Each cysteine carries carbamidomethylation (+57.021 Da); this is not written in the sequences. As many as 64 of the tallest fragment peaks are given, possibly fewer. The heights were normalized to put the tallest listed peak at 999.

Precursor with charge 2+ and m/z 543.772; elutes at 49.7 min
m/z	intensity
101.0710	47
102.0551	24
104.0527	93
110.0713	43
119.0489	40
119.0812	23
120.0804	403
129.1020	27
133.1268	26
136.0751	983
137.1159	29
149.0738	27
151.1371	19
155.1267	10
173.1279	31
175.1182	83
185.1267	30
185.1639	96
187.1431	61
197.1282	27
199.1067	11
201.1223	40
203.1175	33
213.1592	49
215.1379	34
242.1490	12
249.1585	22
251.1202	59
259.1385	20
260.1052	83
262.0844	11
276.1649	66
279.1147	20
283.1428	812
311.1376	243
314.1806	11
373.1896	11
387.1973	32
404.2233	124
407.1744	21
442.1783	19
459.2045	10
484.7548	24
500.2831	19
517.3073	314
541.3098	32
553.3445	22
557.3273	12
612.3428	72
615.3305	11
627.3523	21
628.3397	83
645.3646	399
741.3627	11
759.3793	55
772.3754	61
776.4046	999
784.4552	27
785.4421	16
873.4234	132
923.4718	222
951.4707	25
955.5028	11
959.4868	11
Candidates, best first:
1) YFMQLQTR [99%]
Formula: C49H75N13O13S
Monoisotopic mass: 1085.5328 Da
Neutral mass: 1085.529 Da
Residues the ladder does not order: none
Peaks accounted for: 175.1182 (y1) | 276.1649 (y2) | 404.2233 (y3) | 517.3073 (y4) | 645.3646 (y5) | 776.4046 (y6) | 923.4718 (y7) | 311.1376 (b2) | 442.1783 (b3) | 259.1385 (y2-NH3) | 387.1973 (y3-NH3) | 500.2831 (y4-NH3) | 627.3523 (y5-H2O) | 628.3397 (y5-NH3) | 314.1806 (y5-H2O++) | 759.3793 (y6-NH3) | 283.1428 (a2) | 242.1490 (internal QL) | 251.1202 (internal FM-CO) | 260.1052 (internal MQ) | 279.1147 (internal FM) | 373.1896 (internal MQL) | 407.1744 (internal FMQ) | 101.0710 (immonium Q) | 104.0527 (immonium M) | 120.0804 (immonium F) | 136.0751 (immonium Y)

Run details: The biological source of the sample is Homo sapiens. The sample: extract: whole proteome; method: triplex SILAC (light/medium/heavy), basic reversed-phase fractionation, Q Exactive; silac mix: light lenalidomide 1 uM, medium lenalidomide 10 uM, heavy DMSO; fraction: 17. Fragmentation: HCD.